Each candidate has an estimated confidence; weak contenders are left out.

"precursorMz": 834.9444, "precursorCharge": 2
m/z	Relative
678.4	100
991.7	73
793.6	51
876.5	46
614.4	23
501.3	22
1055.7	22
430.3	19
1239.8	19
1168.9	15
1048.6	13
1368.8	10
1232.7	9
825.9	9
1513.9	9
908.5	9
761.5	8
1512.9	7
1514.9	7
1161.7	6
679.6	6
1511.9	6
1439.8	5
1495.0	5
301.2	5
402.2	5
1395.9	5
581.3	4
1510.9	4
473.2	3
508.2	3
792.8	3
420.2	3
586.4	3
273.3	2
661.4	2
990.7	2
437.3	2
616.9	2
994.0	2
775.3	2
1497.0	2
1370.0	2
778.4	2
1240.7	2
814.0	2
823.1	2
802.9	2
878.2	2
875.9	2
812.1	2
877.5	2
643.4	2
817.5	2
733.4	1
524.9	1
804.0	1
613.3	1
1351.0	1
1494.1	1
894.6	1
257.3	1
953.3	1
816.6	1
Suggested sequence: (tmt)-AEAIFDDGIAYVR (99%)
Modifications: a TMT 6/10/11-plex tag on the N-terminus | Chemical formula: C73[13C]4H118N17[15N]O23 | Calculated mass: 1667.8722 Da | Mass error: +1.2 ppm | Share of listed intensity explained: 86% | Backbone bonds with an ion: 12 of 12 | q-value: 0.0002 | Species: Paratrimastix pyriformis | Observed mass: 1667.874 Da | Order not shown by the fragments: none
Fragment ions: y(3) at 437.3, y(4) at 508.2, y(6) at 678.4, y(7) at 793.6, y(8) at 908.5, y(9) at 1055.7, y(10) at 1168.9, y(11) at 1239.8, y(12) at 1368.8, b(1) at 301.2, b(2) at 430.3, b(3) at 501.3, b(4) at 614.4, b(5) at 761.5, b(6) at 876.5, b(7) at 991.7, b(8) at 1048.6, b(9) at 1161.7, b(10) at 1232.7, b(11) at 1395.9, b(12) at 1495.0, y(3)-NH3 at 420.2, y(6)-NH3 at 661.4, a(1) at 273.3, a(2) at 402.2, a(3) at 473.2, a(4) at 586.4, p-H2O^2 at 825.9, y(6) iso1 at 679.6, b(6) iso1 at 877.5, y(11) iso1 at 1240.7, y(12) iso1 at 1370.0

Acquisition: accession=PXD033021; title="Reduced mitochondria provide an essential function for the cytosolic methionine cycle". Sample source (organism): Paratrimastix pyriformis. Recorded for this sample: material: cells; tmt channels: differential centrifugation subcellular fractions (LOPIT). Enzyme: trypsin. Instrument = Orbitrap Fusion; fragmentation = CID. The fragment scans are low resolution (about ±0.5 m/z).